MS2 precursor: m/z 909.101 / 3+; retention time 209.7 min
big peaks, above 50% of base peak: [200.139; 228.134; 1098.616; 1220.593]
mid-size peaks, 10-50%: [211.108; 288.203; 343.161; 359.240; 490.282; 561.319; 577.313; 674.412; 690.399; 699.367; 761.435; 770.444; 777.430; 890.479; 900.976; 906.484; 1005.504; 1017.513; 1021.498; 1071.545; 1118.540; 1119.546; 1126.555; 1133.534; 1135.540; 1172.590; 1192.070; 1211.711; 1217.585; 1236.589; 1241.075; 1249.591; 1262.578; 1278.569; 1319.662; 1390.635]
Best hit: NLDMSMVDKVEQVTNDESIAM[Oxidation]ALR - leaning; NLDMSM[Oxidation]VDKVEQVTNDESIAMALR - doubtful
Neutral mass: 2724.281 Da
Ions assigned under the best match:
288.203 → y2
359.240 → y3
577.313 → y5
690.399 → y6
777.430 → y7
1021.498 → y9
1135.540 → y10
1236.589 → y11
1017.513 → y18++
1126.555 → y20++
1192.070 → y21++
1249.591 → y22++
228.134 → b2
343.161 → b3
1133.534 → b10
1262.578 → b11
1390.635 → b12
1071.545 → y10-CH4SO
1172.590 → y11-CH4SO
1217.585 → y22-CH4SO++
1241.075 → y22-NH3++
211.108 → b2-NH3
200.139 → a2

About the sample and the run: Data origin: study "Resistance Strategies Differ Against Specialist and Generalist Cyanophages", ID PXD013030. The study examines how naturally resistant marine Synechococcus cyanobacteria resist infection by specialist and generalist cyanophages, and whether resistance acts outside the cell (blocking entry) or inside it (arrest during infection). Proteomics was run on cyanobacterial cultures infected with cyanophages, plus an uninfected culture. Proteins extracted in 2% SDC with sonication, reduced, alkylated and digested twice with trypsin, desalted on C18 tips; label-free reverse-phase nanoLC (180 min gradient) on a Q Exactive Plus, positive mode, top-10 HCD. Digestion enzyme: trypsin. MS/MS fragmentation: HCD.